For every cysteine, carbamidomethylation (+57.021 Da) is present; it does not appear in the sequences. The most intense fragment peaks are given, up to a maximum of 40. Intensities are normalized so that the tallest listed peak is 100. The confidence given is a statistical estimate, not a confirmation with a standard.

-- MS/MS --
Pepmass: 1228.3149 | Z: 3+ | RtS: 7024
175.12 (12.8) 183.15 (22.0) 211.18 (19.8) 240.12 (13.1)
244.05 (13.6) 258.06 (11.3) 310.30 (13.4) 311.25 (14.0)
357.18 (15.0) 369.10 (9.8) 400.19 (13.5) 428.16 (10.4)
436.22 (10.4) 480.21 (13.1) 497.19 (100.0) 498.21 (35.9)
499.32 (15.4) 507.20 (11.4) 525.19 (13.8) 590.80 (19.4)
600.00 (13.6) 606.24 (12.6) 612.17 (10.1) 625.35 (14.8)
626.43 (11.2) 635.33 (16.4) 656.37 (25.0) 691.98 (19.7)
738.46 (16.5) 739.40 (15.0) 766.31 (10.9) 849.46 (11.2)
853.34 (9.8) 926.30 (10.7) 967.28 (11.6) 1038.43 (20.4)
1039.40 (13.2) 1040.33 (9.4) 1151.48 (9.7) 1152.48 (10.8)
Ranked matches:
* LGCINHAM[+15.9949]LTALAVEQAGLPLVGWIANDIQPPGAR	highly likely
PTMs: oxidation on M8 | Monoisotopic mass: 3681.9123 Da | Share of listed intensity explained: 50% | Backbone bonds with an ion: 11 of 34 | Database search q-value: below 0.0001 | Neutral mass: 3681.923 Da | Stretches of unproven order: L1-A7, M8-A11, V14-I25, A26-N27, P32-A34
Peak labels:
  497.19 y5
  498.21 y5 isotope
  656.37 b12++
  1038.43 y10
  691.98 b13++
  738.46 y7
  625.35 y6
  600.00 b11++
  400.19 y4
  1039.40 y10 isotope
  480.21 y5-NH3
  175.12 y1
  766.31 b7
  853.34 y8
  1151.48 y11 or y22++

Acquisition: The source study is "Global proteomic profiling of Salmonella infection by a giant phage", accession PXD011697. Sample origin: Salmonella phage SPN3US. Recorded for this sample: material: cells; medium: M9CA medium with glucose. Cleaved with trypsin. Run on Orbitrap Fusion Lumos. MS2 resolution: low (0.5 m/z tolerance).